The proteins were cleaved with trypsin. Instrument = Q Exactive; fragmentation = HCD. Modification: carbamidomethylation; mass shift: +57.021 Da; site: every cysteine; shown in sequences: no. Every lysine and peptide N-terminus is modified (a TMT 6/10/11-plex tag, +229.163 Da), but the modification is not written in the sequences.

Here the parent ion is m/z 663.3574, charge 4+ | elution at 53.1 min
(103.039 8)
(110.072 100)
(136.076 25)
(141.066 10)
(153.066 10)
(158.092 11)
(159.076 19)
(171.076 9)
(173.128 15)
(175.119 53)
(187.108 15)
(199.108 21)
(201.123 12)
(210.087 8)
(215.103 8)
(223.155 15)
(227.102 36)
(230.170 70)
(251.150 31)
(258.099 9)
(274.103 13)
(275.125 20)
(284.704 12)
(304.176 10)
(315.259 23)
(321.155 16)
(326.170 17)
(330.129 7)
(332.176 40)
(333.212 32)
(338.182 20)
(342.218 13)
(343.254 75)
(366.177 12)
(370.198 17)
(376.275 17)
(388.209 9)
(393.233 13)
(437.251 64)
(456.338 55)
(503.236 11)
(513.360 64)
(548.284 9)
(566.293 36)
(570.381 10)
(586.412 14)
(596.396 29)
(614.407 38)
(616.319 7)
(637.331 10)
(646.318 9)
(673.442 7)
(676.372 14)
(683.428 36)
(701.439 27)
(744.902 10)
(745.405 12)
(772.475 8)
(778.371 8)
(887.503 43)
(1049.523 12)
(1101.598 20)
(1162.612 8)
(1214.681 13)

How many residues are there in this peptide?
Residue count: 22.

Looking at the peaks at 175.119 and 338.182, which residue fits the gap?
A residue mass of 163.063, that of tyrosine (Y), matches the observed gap of 163.063.

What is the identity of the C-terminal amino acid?
Arginine, R.

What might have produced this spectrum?
#1 LLGTSADVDIHHLASLDPEVYR (confidence 0.99)

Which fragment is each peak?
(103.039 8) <?>
(110.072 100) <imm H>
(136.076 25) <imm Y>
(141.066 10) <internal-GT-H2O>
(153.066 10) <?>
(158.092 11) <y1-NH3>
(159.076 19) <internal-GT>
(171.076 9) <?>
(173.128 15) <internal-SL-CO>
(175.119 53) <y1>
(187.108 15) <internal-DV-CO>
(199.108 21) <internal-PE-CO>
(201.123 12) <internal-SL>
(210.087 8) <?>
(215.103 8) <internal-DV>
(223.155 15) <internal-IH-CO>
(227.102 36) <internal-PE>
(230.170 70) <whole tag>
(251.150 31) <internal-IH>
(258.099 9) <?>
(274.103 13) <internal-SAD>
(275.125 20) <internal-HH>
(284.704 12) <?>
(304.176 10) <?>
(315.259 23) <a1>
(321.155 16) <y2-NH3>
(326.170 17) <internal-LDP>
(330.129 7) <internal-DVD>
(332.176 40) <y5++>
(333.212 32) <?>
(338.182 20) <y2>
(342.218 13) <?>
(343.254 75) <b1>
(366.177 12) <internal-DIH>
(370.198 17) <?>
(376.275 17) <?>
(388.209 9) <internal-IHH>
(393.233 13) <?>
(437.251 64) <y3>
(456.338 55) <b2>
(503.236 11) <internal-DIHH>
(513.360 64) <b3>
(548.284 9) <y4-H2O>
(566.293 36) <y4>
(570.381 10) <?>
(586.412 14) <a4>
(596.396 29) <b4-H2O>
(614.407 38) <b4>
(616.319 7) <?>
(637.331 10) <?>
(646.318 9) <y5-NH3>
(673.442 7) <a5>
(676.372 14) <b11++>
(683.428 36) <b5-H2O>
(701.439 27) <b5>
(744.902 10) <b12++>
(745.405 12) <b12++ isotope>
(772.475 8) <b6>
(778.371 8) <y6>
(887.503 43) <b7>
(1049.523 12) <y9>
(1101.598 20) <b9>
(1162.612 8) <y10>
(1214.681 13) <b10>